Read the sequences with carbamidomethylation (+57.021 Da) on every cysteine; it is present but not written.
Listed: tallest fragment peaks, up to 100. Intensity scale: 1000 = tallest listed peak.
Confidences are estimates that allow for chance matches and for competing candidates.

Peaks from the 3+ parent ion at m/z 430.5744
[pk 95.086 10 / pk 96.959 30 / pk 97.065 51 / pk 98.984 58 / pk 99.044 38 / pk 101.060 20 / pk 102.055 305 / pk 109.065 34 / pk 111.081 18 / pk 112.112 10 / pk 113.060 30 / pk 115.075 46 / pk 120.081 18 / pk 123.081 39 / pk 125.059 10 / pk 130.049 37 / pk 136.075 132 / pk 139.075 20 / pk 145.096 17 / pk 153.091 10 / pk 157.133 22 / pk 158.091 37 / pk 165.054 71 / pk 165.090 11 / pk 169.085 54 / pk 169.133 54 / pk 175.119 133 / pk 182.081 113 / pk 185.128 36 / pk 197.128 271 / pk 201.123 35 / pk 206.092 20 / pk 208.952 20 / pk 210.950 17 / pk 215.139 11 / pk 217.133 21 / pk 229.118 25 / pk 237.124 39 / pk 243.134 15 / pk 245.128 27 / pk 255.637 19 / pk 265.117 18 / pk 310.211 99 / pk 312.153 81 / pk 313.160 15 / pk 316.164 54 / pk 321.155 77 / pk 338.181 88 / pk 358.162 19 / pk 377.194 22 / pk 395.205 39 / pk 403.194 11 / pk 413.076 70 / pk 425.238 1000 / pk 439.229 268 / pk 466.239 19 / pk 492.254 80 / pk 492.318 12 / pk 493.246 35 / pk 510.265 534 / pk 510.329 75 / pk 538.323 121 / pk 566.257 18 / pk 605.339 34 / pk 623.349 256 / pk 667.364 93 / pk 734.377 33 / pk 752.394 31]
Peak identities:
y1 +R	175.12
y2 +Y	338.18
y3 +T	439.23
y4 +A	510.27
y4++	255.64
y5 +I	623.35
y6 +E	752.39
b2 +(+26.02)-LG	197.13
b3 +L	310.21
b4 +D	425.24
b5 +I	538.32
b6 +E	667.36
y1-NH3	158.09
y2-NH3	321.16
y4-H2O	492.25
y5-H2O	605.34
y6-H2O	734.38
a1	112.11
a2	169.13
a5	510.33
internal IA-CO	157.13
internal IA	185.13
internal LD-CO	201.12
internal IE-CO	215.14
internal LD	229.12
internal TY-CO	237.12
internal IE	243.13
internal TY	265.12
internal DIE	358.16
immonium E	102.06
immonium Y	136.08
Candidates, best first: {"(+26.02)-LGLDIEIATYR": "90%"}
PTMs: an acetaldehyde adduct on the N-terminus | Theoretical neutral mass: 1288.7027 Da | Precursor error: -1.0 ppm | Matched intensity: 77% | Bonds covered: 9 of 10 | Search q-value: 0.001 | Precursor neutral mass: 1288.701 Da | Order not fixed by the main ion series: L1-G2

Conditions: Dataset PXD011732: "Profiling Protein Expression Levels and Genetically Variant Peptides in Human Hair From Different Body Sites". The sample under study is from Homo sapiens. Protease: trypsin. Instrument = Q Exactive; fragmentation = HCD.